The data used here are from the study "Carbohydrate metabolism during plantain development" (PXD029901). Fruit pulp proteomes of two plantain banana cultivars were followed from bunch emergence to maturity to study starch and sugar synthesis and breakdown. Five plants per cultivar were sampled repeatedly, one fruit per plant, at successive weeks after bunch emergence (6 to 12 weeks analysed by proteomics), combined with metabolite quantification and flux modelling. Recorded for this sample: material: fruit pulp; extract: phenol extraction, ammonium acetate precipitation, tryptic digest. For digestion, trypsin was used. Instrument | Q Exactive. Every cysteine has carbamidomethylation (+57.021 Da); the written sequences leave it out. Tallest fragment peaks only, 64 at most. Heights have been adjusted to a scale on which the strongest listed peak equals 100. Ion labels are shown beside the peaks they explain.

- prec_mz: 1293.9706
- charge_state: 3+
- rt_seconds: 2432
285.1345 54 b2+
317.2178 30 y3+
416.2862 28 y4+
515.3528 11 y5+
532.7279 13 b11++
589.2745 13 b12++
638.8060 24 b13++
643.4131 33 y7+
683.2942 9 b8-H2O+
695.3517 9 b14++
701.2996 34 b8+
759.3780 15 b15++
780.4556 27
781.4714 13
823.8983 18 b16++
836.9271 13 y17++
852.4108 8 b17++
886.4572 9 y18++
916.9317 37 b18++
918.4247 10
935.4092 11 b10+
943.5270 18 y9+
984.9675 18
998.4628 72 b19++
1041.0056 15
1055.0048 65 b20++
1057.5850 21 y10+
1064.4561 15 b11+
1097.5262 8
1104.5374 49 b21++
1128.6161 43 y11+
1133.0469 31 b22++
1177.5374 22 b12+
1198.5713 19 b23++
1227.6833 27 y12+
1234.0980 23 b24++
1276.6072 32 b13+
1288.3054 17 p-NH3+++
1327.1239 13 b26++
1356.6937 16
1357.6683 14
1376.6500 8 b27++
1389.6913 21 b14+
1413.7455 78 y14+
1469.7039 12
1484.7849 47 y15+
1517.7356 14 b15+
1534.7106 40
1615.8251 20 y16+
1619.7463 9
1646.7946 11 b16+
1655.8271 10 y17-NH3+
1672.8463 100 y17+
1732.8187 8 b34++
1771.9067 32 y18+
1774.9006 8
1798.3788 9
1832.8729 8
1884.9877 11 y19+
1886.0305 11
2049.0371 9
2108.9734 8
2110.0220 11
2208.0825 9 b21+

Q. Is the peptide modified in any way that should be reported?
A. No, none.

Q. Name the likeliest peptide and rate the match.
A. HFGGSGGTPHEIVLQEGEYLVGMAGEVANYHGAVVLGK (0.99)